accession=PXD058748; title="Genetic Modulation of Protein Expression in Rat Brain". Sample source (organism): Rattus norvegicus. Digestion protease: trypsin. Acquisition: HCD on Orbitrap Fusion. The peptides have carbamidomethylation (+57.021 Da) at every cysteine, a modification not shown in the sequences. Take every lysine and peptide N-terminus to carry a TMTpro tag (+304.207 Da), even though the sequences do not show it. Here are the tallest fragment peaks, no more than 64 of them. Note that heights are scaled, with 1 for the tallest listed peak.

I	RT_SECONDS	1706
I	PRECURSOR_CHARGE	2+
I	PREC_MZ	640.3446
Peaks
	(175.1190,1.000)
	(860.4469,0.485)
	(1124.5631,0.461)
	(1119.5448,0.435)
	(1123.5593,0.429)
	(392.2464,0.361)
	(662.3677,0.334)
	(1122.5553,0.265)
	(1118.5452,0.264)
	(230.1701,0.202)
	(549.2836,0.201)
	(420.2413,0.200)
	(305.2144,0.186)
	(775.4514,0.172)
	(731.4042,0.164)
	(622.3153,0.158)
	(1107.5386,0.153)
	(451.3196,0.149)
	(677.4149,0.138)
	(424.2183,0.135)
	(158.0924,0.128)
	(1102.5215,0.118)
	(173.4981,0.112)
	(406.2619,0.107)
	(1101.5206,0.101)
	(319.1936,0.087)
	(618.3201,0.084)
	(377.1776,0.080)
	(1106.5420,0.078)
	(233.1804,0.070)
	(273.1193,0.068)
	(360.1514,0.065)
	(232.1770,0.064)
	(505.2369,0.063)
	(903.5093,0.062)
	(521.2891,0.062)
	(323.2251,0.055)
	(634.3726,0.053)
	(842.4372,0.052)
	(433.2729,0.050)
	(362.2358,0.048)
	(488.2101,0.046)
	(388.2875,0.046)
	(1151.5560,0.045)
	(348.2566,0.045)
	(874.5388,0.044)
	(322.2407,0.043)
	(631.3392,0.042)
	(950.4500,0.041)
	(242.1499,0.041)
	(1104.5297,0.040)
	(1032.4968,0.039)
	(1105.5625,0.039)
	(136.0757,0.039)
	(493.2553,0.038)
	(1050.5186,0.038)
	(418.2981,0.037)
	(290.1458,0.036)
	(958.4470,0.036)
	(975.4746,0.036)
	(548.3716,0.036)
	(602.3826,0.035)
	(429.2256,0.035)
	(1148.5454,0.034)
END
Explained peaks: 175.1190 y1, 860.4469 y7, 392.2464 a1, 662.3677 b3, 549.2836 b2, 420.2413 b1, 305.2144 cleaved tag, 775.4514 b4, 731.4042 y6, 158.0924 y1-NH3, 618.3201 y5, 377.1776 y3, 273.1193 y2-NH3, 360.1514 y3-NH3, 505.2369 y4, 903.5093 b5, 521.2891 a2, 634.3726 a3, 842.4372 y7-H2O, 488.2101 y4-NH3, 631.3392 p-H2O++, 242.1499 internal-LQ, 1105.5625 b7, 290.1458 y2
Call: DELLQSDR
Confidence in the match: very high
Mods: only the fixed ones
Chemical formula: C47[13C]7H91N13[15N]2O20
Calculated monoisotopic mass: 1278.6740 Da
Explained intensity: 48%
Backbone bonds with an ion: 7 of 7
Protein match: Chitobiosyldiphosphodolichol beta-mannosyltransferase (Alg1, D4A5S6)
Residues: 75-82
Neutral mass: 1278.675 Da